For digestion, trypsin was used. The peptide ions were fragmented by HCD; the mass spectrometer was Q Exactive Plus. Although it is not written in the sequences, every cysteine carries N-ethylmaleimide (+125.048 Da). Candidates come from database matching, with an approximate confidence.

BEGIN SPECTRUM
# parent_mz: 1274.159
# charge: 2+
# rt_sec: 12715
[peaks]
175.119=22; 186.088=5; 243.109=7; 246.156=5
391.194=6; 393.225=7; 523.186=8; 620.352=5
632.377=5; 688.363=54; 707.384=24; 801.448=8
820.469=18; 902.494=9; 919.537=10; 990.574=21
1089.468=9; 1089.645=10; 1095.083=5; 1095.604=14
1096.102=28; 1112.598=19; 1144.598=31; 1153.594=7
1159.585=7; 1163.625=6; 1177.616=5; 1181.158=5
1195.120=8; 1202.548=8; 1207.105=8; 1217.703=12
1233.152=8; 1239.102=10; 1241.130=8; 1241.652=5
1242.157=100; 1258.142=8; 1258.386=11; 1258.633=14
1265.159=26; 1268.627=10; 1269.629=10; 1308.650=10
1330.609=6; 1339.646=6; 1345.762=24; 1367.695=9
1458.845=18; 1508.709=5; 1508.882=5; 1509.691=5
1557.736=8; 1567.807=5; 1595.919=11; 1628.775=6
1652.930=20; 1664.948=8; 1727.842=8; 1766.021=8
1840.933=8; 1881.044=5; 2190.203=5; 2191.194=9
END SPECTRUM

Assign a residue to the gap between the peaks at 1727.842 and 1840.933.
The two peaks differ by 113.091; this matches leucine or isoleucine (L/I), residue mass 113.084.

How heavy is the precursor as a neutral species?
2546.303 Da, which is the difference m/z − 1.00728 multiplied by 2.

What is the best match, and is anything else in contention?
{"SATPYM[+15.9949]DLGHLQQVAVISNLFAR": "very high, 99%"}

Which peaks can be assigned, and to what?
- 1242.157: precursor-CH4SO 2+
- 1144.598: y20 2+
- 1265.159: precursor-H2O 2+
- 707.384: y6
- 1345.762: y12
- 175.119: y1
- 990.574: y9
- 1652.930: y15
- 1112.598: y20-CH4SO 2+
- 1458.845: y13
- 820.469: y7
- 1217.703: y11
- 919.537: y8
- 1089.645: y10
- 1089.468: b10
- 1195.120: y21 2+
- 1766.021: y16
- 1727.842: b16
- 1557.736: b14
- 1202.548: b11
- 1840.933: b17
- 523.186: int(PYM[+15.9949]D)
- 393.225: y3
- 1330.609: b12
- 1628.775: b15
- 1881.044: y17
- 246.156: y2
- 620.352: y5